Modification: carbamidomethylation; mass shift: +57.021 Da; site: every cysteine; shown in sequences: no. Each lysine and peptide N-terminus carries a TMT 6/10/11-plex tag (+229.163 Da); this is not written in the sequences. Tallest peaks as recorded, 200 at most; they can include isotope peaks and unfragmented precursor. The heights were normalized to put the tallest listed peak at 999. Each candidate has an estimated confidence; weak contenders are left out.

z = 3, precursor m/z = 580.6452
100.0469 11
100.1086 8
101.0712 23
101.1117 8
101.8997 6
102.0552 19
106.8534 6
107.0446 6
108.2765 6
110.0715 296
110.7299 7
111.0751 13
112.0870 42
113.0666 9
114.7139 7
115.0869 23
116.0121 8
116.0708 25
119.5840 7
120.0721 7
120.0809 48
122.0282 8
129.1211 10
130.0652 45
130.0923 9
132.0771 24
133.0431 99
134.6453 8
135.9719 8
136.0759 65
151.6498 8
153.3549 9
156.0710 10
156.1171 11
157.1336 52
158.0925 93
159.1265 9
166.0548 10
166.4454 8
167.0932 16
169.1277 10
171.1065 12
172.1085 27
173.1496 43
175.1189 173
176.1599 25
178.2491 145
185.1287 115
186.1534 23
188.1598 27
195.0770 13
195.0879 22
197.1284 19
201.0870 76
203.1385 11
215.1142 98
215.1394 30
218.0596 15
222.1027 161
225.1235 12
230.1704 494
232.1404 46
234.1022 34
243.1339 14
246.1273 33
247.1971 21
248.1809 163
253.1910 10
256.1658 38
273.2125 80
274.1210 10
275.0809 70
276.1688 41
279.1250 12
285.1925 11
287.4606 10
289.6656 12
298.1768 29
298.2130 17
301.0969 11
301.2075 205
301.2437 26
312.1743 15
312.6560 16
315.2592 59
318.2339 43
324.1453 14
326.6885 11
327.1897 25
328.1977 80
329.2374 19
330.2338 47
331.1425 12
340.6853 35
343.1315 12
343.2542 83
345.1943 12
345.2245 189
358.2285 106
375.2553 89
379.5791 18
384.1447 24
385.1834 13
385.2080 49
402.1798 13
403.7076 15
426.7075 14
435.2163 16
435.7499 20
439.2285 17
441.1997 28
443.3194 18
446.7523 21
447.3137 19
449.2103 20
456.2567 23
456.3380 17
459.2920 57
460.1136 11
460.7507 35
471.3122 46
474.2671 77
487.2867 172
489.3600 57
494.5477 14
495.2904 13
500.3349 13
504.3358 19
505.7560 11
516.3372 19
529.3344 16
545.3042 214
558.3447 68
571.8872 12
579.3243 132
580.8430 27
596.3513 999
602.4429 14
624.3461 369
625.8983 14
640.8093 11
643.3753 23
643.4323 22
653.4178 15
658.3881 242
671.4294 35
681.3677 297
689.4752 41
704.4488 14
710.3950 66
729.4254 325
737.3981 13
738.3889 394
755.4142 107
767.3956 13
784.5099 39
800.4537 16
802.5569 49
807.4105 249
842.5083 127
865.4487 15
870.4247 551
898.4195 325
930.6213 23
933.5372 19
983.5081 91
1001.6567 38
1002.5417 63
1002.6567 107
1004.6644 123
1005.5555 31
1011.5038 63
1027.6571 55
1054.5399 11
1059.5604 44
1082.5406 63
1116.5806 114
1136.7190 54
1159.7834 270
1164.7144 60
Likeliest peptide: AWHGGCLALAELGR
Confidence: 99%
Modifications: only the fixed ones
Formula: C74[13C]4H123N22[15N]O20S
Error: -0.1 ppm
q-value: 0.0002
Protein: Tubulin-specific chaperone D (TBCD, Q9BTW9)
Residues: 415-428
Organism: Homo sapiens
Precursor neutral mass: 1738.914 Da
Stretches of unproven order: none
Ion assignments: 596.3513 a3, 870.4247 a6, 230.1704 intact tag, 738.3889 b5, 624.3461 b3, 898.4195 b6, 729.4254 y7, 681.3677 b4, 110.0715 H immonium, 658.3881 y6, 545.3042 y5, 301.2075 b1, 345.2245 y3, 175.1189 y1, 487.2867 b2, 842.5083 y8, 185.1287 int LA, 1116.5806 y11, 133.0431 C(cam) immonium, 215.1142 y2-NH3, 158.0925 y1-NH3, 983.5081 a7, 328.1977 y3-NH3, 273.2125 a1, 474.2671 y4, 201.0870 int AE, 275.0809 int GGC, 710.3950 a5, 1002.5417 y9, 1082.5406 b8, 1011.5038 b7, 459.2920 a2, 157.1336 int LA-CO, 385.2080 int ALAE, 232.1404 y2, 1059.5604 y10, 112.0870 R-NH3 immonium, 256.1658 int ALA, 246.1273 int CL-CO, 215.1394 int EL-CO, 456.2567 y4-H2O, 195.0879 int HG, 102.0552 E immonium, 298.2130 int LAL, 167.0932 int HG-CO, 218.0596 int GC, 243.1339 int EL, 324.1453 int WH, 111.0751 H immonium+i, 402.1798 int GCLA, 331.1425 int GCL, 225.1235 int EL-H2O, 1054.5399 a8, 274.1210 int CL

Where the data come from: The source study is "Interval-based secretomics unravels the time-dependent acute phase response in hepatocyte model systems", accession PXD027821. The biological source of the sample is Homo sapiens. enzyme=trypsin. Acquisition was done on Q Exactive.